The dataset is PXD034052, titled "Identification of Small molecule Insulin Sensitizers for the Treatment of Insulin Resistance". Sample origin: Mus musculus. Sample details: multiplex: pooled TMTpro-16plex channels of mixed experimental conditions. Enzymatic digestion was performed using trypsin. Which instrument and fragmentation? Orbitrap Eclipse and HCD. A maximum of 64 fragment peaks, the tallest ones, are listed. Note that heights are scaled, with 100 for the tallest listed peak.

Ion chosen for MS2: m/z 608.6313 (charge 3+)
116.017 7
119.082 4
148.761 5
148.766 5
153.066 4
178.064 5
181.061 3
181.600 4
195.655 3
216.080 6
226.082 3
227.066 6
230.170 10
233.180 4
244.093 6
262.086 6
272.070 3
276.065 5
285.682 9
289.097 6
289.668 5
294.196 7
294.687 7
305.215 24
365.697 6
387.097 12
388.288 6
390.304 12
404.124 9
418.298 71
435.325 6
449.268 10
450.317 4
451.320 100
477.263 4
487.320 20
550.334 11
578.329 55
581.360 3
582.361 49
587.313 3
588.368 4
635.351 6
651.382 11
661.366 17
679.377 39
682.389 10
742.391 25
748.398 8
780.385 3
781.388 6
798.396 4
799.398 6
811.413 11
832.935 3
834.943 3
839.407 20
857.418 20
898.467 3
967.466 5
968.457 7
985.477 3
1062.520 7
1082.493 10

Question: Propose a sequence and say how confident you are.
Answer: {"[+304.2071]-LC[+57.0215]TC[+57.0215]QDC[+57.0215]MK[+304.2071]": "99%"}

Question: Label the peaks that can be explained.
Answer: 451.320 [y1], 582.361 [y2], 742.391 [y3], 857.418 [y4], 985.477 [y5], 418.298 [b1], 578.329 [b2], 679.377 [b3], 839.407 [b4], 967.466 [b5], 1082.493 [b6], 968.457 [y5-NH3], 661.366 [b3-H2O], 390.304 [a1], 550.334 [a2], 651.382 [a3], 811.413 [a4], 244.093 [int QD], 262.086 [int C[+57.0215]T], 276.065 [int DC[+57.0215]], 289.097 [int C[+57.0215]Q], 404.124 [int C[+57.0215]QD], 305.215 [tag ion]